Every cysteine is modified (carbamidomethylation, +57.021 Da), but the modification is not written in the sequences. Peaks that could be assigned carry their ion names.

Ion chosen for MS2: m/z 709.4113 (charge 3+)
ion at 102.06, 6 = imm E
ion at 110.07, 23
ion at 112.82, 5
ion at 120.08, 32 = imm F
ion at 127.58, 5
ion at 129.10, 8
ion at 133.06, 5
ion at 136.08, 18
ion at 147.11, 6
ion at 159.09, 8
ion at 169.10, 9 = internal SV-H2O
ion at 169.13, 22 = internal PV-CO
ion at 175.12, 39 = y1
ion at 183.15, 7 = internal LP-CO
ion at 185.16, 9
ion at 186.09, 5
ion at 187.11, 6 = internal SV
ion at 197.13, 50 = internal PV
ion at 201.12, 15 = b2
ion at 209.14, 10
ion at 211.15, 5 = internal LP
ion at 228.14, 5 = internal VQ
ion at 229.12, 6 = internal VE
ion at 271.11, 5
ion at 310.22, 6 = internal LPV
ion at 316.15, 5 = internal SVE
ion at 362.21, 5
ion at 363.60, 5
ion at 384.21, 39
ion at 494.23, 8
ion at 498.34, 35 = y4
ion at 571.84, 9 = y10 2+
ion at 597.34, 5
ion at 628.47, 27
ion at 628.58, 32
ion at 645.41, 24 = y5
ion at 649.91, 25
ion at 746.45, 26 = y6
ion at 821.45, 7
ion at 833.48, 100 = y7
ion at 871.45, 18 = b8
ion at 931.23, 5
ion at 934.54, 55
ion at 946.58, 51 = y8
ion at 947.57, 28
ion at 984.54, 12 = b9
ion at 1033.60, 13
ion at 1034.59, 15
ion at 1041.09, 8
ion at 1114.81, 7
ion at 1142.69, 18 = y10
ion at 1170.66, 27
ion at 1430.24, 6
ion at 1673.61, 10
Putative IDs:
- LSVQQSVELPVLSTFPLLR, 99%
Formula: C98H164N24O28
Precursor mass error: -1.2 ppm
Explained intensity: 54%
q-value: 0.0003
Species: Trypanosoma brucei
Observed mass: 2125.212 Da
Residues whose order the peaks leave open: L1-S2, V3-E8, P10-V11, P16-L18

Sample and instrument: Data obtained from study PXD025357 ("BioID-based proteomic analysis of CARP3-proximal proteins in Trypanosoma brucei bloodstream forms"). The sample was sourced from Trypanosoma brucei. Recorded for this sample: material: cells; time: bloodstream form. The proteins underwent trypsin digestion. The instrument was Q Exactive. Where isotope peaks gave a fragment's charge, it was converted to its singly charged m/z.